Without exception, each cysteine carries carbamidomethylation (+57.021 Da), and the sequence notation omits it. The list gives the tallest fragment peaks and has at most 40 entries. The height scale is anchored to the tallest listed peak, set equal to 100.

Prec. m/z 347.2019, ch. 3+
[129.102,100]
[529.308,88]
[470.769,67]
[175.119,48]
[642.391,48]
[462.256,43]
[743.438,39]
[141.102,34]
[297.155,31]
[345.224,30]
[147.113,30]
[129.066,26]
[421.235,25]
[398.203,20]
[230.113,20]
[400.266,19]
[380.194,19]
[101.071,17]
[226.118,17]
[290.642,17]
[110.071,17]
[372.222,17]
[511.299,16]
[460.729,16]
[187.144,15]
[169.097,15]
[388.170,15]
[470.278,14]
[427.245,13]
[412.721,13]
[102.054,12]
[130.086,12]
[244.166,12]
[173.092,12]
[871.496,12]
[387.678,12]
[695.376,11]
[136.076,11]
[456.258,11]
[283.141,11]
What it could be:
* PAGATLERPK (confidence 0.99)
Modified residues: none; Elemental formula: C45H78N14O14; Precursor error: +1.6 ppm; Share of listed intensity explained: 63%; Backbone bonds with an ion: 8 of 9; From protein: Receptor tyrosine-protein kinase erbB-2 (ERBB2, P04626); Protein's organism: Homo sapiens; Neutral mass: 1038.584 Da
Peak identities: y1 +K 147.113, y2 +P 244.166, y3 +R 400.266, y4 +E 529.308, y5 +L 642.391, y6 +T 743.438, y6^2+ 372.222, y8 +GA 871.496, b2 +PA 169.097, b3 +G 226.118, b4 +A 297.155, b5 +T 398.203, y1-H2O 129.102, y1-NH3 130.086, y4-H2O 511.299, y8-H2O^2+ 427.245, b5-H2O 380.194, a2 141.102, internal AG-CO 101.071, internal AG 129.066, internal AT 173.092, internal GAT 230.113, imm. E 102.054

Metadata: The sample originates from Homo sapiens. The proteins underwent trypsin digestion. Fragmented using HCD.